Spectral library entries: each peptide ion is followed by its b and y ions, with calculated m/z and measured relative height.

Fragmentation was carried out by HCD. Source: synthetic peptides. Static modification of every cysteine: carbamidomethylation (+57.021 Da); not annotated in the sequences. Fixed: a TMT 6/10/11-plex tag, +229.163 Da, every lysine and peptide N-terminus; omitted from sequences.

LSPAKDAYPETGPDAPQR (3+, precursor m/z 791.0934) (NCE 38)
175.12	15	y1
343.25	20	b1
400.23	12	y3
430.29	18	b2
471.27	100	y4
478.32	5	b5(2+)
534.26	2	y10(2+)
535.83	63	b6(2+)
571.35	27	b7(2+)
598.38	3	b4
652.88	35	b8(2+)
683.35	4	y6
701.41	2	b9(2+)
740.37	7	y7
765.93	10	b10(2+)
816.46	3	b11(2+)
841.42	13	y8
844.97	5	b12(2+)
922.97	1	y15(2+)
951.01	14	b14(2+)
970.46	3	y9
971.50	8	y16(2+)
986.53	3	b15(2+)
1015.01	5	y17(2+)
1067.51	23	y10
1070.66	3	b6
1099.08	2	b17(2+)
1141.70	2	b7
1230.57	3	y11
1301.61	8	y12
1304.76	3	b8
1416.64	2	y13

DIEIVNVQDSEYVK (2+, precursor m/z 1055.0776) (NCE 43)
345.20	87	b1
376.28	37	y1
458.28	28	b2
475.34	13	y2
587.32	100	b3
638.41	9	y3
700.41	31	b4
767.45	2	y4
799.48	12	b5
854.48	6	y5
913.52	10	b6
969.51	2	y6
1012.59	2	b7
1097.57	1	y7

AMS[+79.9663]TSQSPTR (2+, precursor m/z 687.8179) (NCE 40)
175.12	100	y1
301.21	66	b1
373.22	30	y3
432.25	31	b2
460.25	22	y4
675.34	12	y6
776.39	28	y7

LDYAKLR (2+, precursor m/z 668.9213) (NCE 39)
175.12	67	y1
288.20	11	y2
343.25	28	b1
440.28	18	y5(2+)
458.28	100	b2
525.32	8	b5(2+)
581.87	9	b6(2+)
621.34	24	b3
645.46	6	y3
692.38	25	b4
716.50	11	y4
879.56	85	y5
994.59	18	y6

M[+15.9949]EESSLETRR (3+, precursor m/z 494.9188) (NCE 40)
166.11	5	y2(2+)
175.12	100	y1
216.64	74	y3(2+)
281.16	6	y4(2+)
331.22	4	y2
337.70	12	y5(2+)
377.21	9	b1
381.22	17	y6(2+)
424.73	51	y7(2+)
432.27	17	y3
489.25	28	y8(2+)
506.25	16	b2
553.78	37	y9(2+)
561.31	17	y4
635.29	9	b3
654.82	2	b9(2+)
674.39	6	y5
722.32	6	b4
761.43	5	y6
809.35	6	b5
848.46	5	y7
977.50	2	y8
1106.54	7	y9

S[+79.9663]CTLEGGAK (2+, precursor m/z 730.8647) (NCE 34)
376.28	52	y1
397.17	36	b1
447.31	16	y2
504.33	24	y3
557.20	2	b2
561.36	100	y4
690.40	80	y5
771.33	4	b4
803.48	26	y6
900.37	13	b5
904.53	15	y7
1014.42	2	b7
1064.56	29	y8

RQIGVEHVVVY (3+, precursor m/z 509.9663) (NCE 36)
182.08	4	y1
281.15	3	y2
392.26	2	b5(2+)
456.78	52	b6(2+)
525.31	100	b7(2+)
574.84	13	b8(2+)
624.37	2	b9(2+)
783.50	1	b5
912.55	12	b6
1049.61	1	b7

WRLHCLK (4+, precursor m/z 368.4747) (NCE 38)
274.84	5	b4(3+)
286.68	47	b2(2+)
343.22	7	b3(2+)
376.28	100	y1
411.75	51	b4(2+)
416.25	6	b1
489.36	20	y2
491.77	4	b5(2+)
528.32	1	y6(2+)
572.35	3	b2
649.39	3	y3
685.43	6	b3

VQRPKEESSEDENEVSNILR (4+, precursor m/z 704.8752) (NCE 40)
175.12	48	y1
288.20	13	y2
307.20	4	b3(2+)
329.24	15	b1
399.59	5	b6(3+)
401.29	10	y3
442.60	4	b7(3+)
457.30	8	b2
471.61	1	b8(3+)
500.62	3	b9(3+)
515.33	16	y4
543.64	9	b10(3+)
581.98	87	b11(3+)
598.88	5	b6(2+)
602.36	100	y5
624.99	19	b12(3+)
663.01	22	b13(3+)
701.43	45	y6
706.02	6	b14(3+)
710.45	2	b4
750.43	3	b9(2+)
814.95	8	b10(2+)
830.47	19	y7
872.47	49	b11(2+)
936.99	13	b12(2+)
944.52	15	y8
994.01	16	b13(2+)
1058.53	4	b14(2+)
1073.56	6	y9
1188.59	4	y10

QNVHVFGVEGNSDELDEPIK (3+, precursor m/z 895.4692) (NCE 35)
120.08	4	imm F
354.70	96	b4(2+)
358.23	8	b1
376.28	100	y1
404.24	35	b5(2+)
472.27	27	b2
477.77	12	b6(2+)
489.36	12	y2
506.28	42	b7(2+)
555.82	12	b8(2+)
571.34	77	b3
586.41	92	y3
620.34	12	b9(2+)
708.40	65	b4
715.46	31	y4
749.39	8	b12(2+)
806.90	8	b13(2+)
807.47	31	b5
830.48	31	y5
871.42	4	b14(2+)
943.57	15	y6
954.54	12	b6
1011.56	12	b7
1072.61	8	y7
1110.63	8	b8
1187.64	8	y8
1239.67	8	b9
1274.67	8	y9
1445.73	4	y11

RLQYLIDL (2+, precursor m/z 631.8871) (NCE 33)
132.10	4	y1
247.13	13	y2
360.21	2	y3
386.27	3	b1
395.74	9	b4(2+)
452.28	40	b5(2+)
508.83	31	b6(2+)
566.34	100	b7(2+)
627.41	2	b3
790.48	4	b4
903.56	11	b5
1016.65	5	b6
1131.67	2	b7

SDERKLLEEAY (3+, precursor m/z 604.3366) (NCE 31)
182.08	11	y1
253.12	3	y2
432.23	57	b2
561.27	5	b3
625.87	8	y8(2+)
690.39	100	y9(2+)
715.42	3	b8(2+)
779.95	8	b9(2+)
815.46	6	b10(2+)